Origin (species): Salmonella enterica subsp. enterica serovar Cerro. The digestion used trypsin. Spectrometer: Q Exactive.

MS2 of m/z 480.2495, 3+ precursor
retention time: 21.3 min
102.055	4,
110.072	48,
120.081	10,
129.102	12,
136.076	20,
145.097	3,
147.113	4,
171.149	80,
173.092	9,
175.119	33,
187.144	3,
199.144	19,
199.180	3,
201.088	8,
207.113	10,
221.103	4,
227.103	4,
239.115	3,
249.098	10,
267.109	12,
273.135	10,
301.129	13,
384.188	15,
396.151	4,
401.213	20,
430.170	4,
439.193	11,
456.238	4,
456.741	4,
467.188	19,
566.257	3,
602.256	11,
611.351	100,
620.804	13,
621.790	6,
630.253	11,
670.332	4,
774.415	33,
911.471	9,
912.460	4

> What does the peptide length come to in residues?
12 residues in total.

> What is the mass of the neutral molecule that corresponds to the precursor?
1437.727 Da, obtained as 3 × (m/z − 1.00728).

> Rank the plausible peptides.
VVAEEHYPLPER (secure)

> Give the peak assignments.
102.06 = immonium E; 110.07 = immonium H; 136.08 = immonium Y; 171.15 = a2; 173.09 = internal AE-CO; 175.12 = y1; 199.14 = b2; 201.09 = internal AE; 227.10 = internal PE; 239.12 = internal EH-CO; 249.10 = internal EH-H2O; 267.11 = internal EH; 273.14 = internal HY-CO; 301.13 = internal HY; 384.19 = y3-NH3; 396.15 = internal EEH; 401.21 = y3; 430.17 = internal EHY; 456.24 = y7(2+); 456.74 = y7(2+) M+1; 467.19 = internal AEEH; 611.35 = y5; 620.80 = y10(2+); 670.33 = y11(2+); 774.42 = y6; 911.47 = y7